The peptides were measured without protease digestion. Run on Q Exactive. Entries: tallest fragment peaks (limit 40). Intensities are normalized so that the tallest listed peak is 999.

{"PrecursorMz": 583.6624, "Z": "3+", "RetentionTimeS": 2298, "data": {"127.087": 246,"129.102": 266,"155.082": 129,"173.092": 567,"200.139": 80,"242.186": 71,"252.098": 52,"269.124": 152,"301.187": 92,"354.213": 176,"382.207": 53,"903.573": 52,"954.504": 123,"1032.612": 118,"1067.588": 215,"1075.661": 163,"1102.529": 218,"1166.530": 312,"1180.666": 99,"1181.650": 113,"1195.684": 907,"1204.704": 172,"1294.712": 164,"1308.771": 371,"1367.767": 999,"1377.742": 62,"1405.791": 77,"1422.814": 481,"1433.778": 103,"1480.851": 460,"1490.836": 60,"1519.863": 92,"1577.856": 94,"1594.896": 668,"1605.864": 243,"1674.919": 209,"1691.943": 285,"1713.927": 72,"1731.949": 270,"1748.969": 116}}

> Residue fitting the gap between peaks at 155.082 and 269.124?
The peaks are 114.042 apart, matching asparagine (N) with residue mass 114.043.

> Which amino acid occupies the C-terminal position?
Glycine (G)

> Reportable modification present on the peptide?
Modifications to report: none.

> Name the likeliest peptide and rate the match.
GPNIYELRTYKLKPG (0.99)

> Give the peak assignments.
1367.767 y11
1594.896 y13
173.092 y2
1480.851 y12
1691.943 y14
127.087 a2
1674.919 y14-NH3
354.213 a4
1204.704 y10
1075.661 y9
269.124 b3
155.082 b2
1748.969 prec
1577.856 y13-NH3
301.187 y3
242.186 int. KL
382.207 b4
252.098 b3-NH3